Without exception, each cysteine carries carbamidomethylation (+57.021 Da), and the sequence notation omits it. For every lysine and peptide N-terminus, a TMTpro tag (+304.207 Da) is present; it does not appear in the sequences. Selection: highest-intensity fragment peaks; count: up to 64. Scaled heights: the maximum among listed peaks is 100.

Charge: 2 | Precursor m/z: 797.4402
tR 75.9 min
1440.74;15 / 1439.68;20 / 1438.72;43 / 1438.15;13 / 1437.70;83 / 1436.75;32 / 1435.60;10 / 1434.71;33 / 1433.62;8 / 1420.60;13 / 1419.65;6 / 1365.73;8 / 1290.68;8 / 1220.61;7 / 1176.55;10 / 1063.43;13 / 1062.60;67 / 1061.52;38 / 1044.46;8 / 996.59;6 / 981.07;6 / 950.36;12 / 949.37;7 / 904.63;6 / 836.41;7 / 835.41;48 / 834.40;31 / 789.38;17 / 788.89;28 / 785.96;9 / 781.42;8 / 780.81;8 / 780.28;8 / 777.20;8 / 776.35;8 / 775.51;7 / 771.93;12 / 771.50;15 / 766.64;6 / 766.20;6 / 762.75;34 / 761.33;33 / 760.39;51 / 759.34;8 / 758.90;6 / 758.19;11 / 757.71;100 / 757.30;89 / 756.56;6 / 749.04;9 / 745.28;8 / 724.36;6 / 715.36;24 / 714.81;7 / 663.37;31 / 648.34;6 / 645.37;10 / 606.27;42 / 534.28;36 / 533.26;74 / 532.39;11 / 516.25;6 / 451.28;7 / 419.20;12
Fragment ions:
y5	533.26
y6 +D	648.34
y8 +SV	834.40
y9 +D	949.37
y10 +L	1062.60
b1 +N	419.20
b2 +L	532.39
b3 +L	645.37
b4 +D	760.39
b7 +SVD	1061.52
b11	1419.65
y5-NH3	516.25
y10-H2O or b7-NH3	1044.46
parent-NH3++	789.38
y10 13C	1063.43
Peptide: NLLDSVDSASLR (confidence 99%)
Modified residues: only the fixed ones
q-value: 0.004
From protein: Large ribosomal subunit protein bL19 (rplS, A0A291QGZ9)
Position in protein: 3-14
Taxon: Streptomyces formicae

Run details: The sample under study is from Streptomyces formicae. Conditions of this sample: material: whole-cell biomass; medium: SFM agar; time: 5 days growth. Proteins were cut into peptides with trypsin. MS2 spectra: CID, acquired on Orbitrap Eclipse. Expect fragment mass errors of up to 0.5 m/z.